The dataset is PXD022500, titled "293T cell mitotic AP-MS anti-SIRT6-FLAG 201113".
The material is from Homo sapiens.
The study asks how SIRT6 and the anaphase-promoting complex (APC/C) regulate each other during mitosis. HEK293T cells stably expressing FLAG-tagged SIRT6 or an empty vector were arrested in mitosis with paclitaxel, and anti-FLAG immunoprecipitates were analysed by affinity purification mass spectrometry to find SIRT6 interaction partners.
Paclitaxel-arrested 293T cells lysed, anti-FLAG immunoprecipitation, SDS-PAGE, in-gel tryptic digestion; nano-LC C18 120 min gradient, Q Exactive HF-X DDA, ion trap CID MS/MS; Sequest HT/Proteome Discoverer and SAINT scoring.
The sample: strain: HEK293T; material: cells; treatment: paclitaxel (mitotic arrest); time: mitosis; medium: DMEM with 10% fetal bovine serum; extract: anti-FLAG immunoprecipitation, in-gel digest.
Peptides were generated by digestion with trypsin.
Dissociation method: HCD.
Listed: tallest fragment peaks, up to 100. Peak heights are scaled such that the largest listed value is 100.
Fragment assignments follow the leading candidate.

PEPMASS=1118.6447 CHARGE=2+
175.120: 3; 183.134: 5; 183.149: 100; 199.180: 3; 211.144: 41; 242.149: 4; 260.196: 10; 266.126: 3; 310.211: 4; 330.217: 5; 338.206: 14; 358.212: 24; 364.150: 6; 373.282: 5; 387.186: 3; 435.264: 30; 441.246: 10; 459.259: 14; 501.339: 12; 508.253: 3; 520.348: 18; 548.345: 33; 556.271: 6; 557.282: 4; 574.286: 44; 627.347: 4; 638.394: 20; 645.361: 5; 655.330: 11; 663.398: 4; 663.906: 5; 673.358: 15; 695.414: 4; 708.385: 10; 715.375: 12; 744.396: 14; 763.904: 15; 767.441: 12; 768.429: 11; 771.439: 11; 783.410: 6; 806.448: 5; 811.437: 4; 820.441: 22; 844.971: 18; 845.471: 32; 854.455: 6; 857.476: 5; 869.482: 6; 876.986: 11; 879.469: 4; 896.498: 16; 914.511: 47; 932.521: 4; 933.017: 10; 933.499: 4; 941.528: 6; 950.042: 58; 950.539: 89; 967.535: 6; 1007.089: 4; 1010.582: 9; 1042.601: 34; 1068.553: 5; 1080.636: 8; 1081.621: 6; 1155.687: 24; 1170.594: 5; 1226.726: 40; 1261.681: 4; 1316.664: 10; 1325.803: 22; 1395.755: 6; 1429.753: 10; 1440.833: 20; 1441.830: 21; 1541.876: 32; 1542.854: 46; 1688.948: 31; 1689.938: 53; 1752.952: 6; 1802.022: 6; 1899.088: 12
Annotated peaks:
260.196 → y2
310.211 → a3
338.206 → b3
358.212 → int PIF
364.150 → int FTD
373.282 → y3
387.186 → int TDVA
435.264 → b4
459.259 → int PIFT
501.339 → y4
508.253 → int EHQL
520.348 → a5
548.345 → b5
574.286 → int PIFTD
638.394 → y5
663.398 → y11++
663.906 → y11++ isotope
673.358 → int PIFTDV
695.414 → b6
767.441 → y6
771.439 → y13++
844.971 → y14++
845.471 → y14++ isotope
896.498 → y7-H2O
914.511 → y7
941.528 → y16-NH3++
950.042 → y16++
950.539 → y16++ isotope
1042.601 → y8
1155.687 → y9
1226.726 → y10
1325.803 → y11
1440.833 → y12
1441.830 → y12 isotope
1541.876 → y13
1688.948 → y14
1689.938 → y14 isotope
1802.022 → y15
1899.088 → y16
Match: (pyro)-QLIPIFTDVALKFEHQLIK
Estimated confidence: confident
Alternative assignments: -
PTMs: cyclisation to pyroglutamate on the N-terminus; Molecular formula: C108H170N24O27; Error: +3.6 ppm; Species: Homo sapiens; Neutral mass: 2235.275 Da